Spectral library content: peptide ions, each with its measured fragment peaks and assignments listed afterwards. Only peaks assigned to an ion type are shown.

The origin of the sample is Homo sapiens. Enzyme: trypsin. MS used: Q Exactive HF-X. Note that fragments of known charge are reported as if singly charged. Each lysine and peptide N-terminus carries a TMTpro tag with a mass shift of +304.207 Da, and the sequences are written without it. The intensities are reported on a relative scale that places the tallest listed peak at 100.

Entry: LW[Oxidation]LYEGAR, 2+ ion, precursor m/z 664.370
112.087 → 14 (R-17 immonium) / 136.076 → 46 (Y immonium) / 158.093 → 40 (y(1)-17) / 175.119 → 100 (y(1)) / 229.130 → 9 (y(2)-17) / 286.151 → 18 (y(3)-17)
303.178 → 83 (y(3)) / 305.214 → 52 (tag ion) / 350.135 → 5 (int(YEG)) / 390.304 → 23 (a(1)) / 414.211 → 5 (y(4)-18) / 415.194 → 6 (y(4)-17)
418.299 → 47 (b(1)) / 432.221 → 13 (y(4)) / 479.230 → 6 (int(W[Oxidation]LY)) / 578.258 → 7 (y(5)-17) / 595.284 → 10 (y(5)) / 620.375 → 27 (b(2))
708.369 → 14 (y(6)) / 733.458 → 25 (b(3)) / 892.432 → 19 (y(7)-18) / 896.523 → 6 (b(4)) / 910.444 → 21 (y(7)) / 1082.588 → 9 (b(6))
1327.735 → 43 (p)
Confidence in the match: 90%